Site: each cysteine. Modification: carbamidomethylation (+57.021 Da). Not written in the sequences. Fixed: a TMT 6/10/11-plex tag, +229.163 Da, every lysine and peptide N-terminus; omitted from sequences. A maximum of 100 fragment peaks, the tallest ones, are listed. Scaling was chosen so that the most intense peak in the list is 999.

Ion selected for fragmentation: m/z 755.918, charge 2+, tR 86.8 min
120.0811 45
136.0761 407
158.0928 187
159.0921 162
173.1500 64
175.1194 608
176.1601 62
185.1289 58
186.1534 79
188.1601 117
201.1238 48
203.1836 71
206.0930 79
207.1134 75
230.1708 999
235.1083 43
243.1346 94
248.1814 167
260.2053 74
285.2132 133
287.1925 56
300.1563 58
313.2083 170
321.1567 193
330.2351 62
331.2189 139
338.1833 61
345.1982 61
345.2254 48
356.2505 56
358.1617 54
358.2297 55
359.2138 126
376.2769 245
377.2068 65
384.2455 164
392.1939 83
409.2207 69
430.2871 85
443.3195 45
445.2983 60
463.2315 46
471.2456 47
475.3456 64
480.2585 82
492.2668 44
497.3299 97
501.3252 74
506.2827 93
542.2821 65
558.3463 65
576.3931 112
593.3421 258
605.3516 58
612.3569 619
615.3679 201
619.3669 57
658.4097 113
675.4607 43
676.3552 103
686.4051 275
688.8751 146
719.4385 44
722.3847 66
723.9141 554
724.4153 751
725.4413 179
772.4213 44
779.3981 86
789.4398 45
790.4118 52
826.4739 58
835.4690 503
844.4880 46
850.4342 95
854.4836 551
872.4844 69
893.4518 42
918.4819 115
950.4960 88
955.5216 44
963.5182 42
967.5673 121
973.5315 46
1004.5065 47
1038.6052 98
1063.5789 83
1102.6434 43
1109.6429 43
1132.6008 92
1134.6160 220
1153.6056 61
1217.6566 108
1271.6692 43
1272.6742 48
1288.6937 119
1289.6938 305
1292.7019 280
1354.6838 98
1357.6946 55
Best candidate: M[Oxidation]ALDIEIAAYR
Certainty: 90%
Mods: oxidation on M1 | Theoretical neutral mass: 1509.8064 Da | Explained intensity: 56% | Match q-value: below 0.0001 | Residues the ladder does not order: none
Marked peaks:
136.0761  immonium Y
158.0928  y1-NH3
175.1194  y1
230.1708  whole tag
300.1563  int(ALD)
321.1567  y2-NH3
338.1833  y2
358.1617  int(DIE)
377.2068  b1
384.2455  b2-CH4SO
392.1939  y3-NH3
409.2207  y3
463.2315  y4-NH3
471.2456  int(LDIE)
480.2585  y4
497.3299  b3-CH4SO
593.3421  y5
612.3569  b4-CH4SO
676.3552  b4
722.3847  y6
723.9141  precursor-CH4SO++
724.4153  precursor-CH4SO++ iso1
725.4413  b5-CH4SO
789.4398  b5
835.4690  y7
854.4836  b6-CH4SO
918.4819  b6
950.4960  y8
967.5673  b7-CH4SO
1038.6052  b8-CH4SO
1063.5789  y9
1109.6429  b9-CH4SO
1134.6160  y10

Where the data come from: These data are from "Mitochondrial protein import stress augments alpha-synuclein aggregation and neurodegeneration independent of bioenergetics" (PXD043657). Organism(s): Mus musculus. Experimental condition: material: spinal cord, Triton X-100 insoluble fraction; extract: 0.5% Triton X-100 insoluble fraction. Peptides were generated by digestion with trypsin. MS used: Orbitrap Fusion Lumos.